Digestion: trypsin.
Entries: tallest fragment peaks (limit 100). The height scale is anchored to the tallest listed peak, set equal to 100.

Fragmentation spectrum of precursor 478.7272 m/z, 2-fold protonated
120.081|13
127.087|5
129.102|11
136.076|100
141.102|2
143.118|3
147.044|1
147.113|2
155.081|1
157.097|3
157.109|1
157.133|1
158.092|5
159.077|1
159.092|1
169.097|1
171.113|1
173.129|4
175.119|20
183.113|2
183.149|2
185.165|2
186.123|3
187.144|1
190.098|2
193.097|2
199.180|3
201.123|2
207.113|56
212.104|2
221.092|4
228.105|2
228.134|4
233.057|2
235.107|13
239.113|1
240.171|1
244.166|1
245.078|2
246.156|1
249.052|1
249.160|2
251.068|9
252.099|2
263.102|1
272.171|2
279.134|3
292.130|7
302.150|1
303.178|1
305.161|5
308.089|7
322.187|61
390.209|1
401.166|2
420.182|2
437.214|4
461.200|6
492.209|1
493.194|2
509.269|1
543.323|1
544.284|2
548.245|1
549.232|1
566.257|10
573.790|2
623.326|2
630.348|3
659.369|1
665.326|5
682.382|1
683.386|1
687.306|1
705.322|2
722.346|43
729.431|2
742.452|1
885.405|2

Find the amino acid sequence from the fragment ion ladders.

The precursor at m/z 478.7272, charge 2+, has a neutral mass of 955.440 Da.

y series, read from the C-terminus, beginning at water plus a proton (19.018):
y1 175.119: +156.101 = R
y2 322.187: +147.068 = F
y3 437.214: +115.027 = D
y4 566.257: +129.043 = E
y5 665.326: +99.069 = V
y6 722.346: +57.020 = G
y7 885.405: +163.059 = Y
How far from the last y ion to MH+? 71.04 = A

b series (read from the N-terminus; start 1.007, a proton):
b2 235.107: +234.100 = a gap that may be A + Y, or F + S, or H + P (this step gives no order)
b3 292.130: +57.023 = G

The matched peptide reads AYGVEDFR and has a calculated mass of 955.440 Da.

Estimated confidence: high, 99%
Fragment ions: 120.081 = immonium F, 129.102 = internal-GV-CO, 136.076 = immonium Y, 157.097 = internal-GV, 157.109 = y1-H2O, 158.092 = y1-NH3, 175.119 = y1, 193.097 = internal-YG-CO, 207.113 = a2, 221.092 = internal-YG, 235.107 = b2, 245.078 = internal-ED, 263.102 = internal-DF, 292.130 = b3, 305.161 = y2-NH3, 322.187 = y2, 401.166 = internal-GVED, 437.214 = y3, 548.245 = y4-H2O, 549.232 = y4-NH3, 566.257 = y4, 665.326 = y5, 705.322 = y6-NH3, 722.346 = y6, 885.405 = y7